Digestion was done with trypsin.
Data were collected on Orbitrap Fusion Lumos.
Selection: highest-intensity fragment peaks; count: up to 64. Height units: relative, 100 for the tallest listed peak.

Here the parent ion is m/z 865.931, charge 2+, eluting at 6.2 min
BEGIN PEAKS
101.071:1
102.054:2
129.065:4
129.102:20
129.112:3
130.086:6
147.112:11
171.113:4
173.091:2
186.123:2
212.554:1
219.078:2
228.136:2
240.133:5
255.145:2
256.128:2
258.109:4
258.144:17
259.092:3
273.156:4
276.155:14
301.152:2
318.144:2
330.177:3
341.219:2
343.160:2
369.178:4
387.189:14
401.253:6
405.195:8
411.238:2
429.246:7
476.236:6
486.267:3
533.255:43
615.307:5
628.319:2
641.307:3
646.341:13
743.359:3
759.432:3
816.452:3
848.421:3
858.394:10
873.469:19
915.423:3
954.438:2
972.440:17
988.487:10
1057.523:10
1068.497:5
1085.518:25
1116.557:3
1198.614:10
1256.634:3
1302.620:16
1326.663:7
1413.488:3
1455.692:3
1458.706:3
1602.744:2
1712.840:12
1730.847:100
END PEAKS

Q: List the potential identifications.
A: KGSGVGEQDGGLIGAEEK (high)

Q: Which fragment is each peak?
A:
mz,ion
147.11,y1
276.16,y2
405.20,y3
476.24,y4
533.26,y5
646.34,y6
759.43,y7
816.45,y8
873.47,y9
988.49,y10
1116.56,y11
1302.62,y13
1458.71,y15
1602.74,y17
186.12,b2
273.16,b3
330.18,b4
429.25,b5
486.27,b6
615.31,b7
743.36,b8
858.39,b9
915.42,b10
972.44,b11
1085.52,b12
1198.61,b13
628.32,b14^2+
1326.66,b15
1455.69,b16
129.10,y1-H2O
130.09,y1-NH3
258.14,y2-H2O
387.19,y3-H2O
255.15,b3-H2O
256.13,b3-NH3
411.24,b5-H2O
954.44,b11-H2O
1068.50,b12-NH3
401.25,a5
1057.52,a12
1730.85,p
129.07,int GA
171.11,int GL
228.14,int GGL
258.11,int EQ
259.09,int EE
301.15,int GSGV
341.22,int GGLI
343.16,int GVGE
101.07,Imm-Q
102.05,Imm-E

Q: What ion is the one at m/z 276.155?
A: The identity of the m/z 276.155 peak is y2: the last 2 residues (EK), charge 1+.

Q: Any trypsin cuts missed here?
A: The count is 1, after K1.

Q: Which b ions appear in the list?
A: b2, b3, b4, b5, b6, b7, b8, b9, b10, b11, b12, b13, b14, b15 and b16.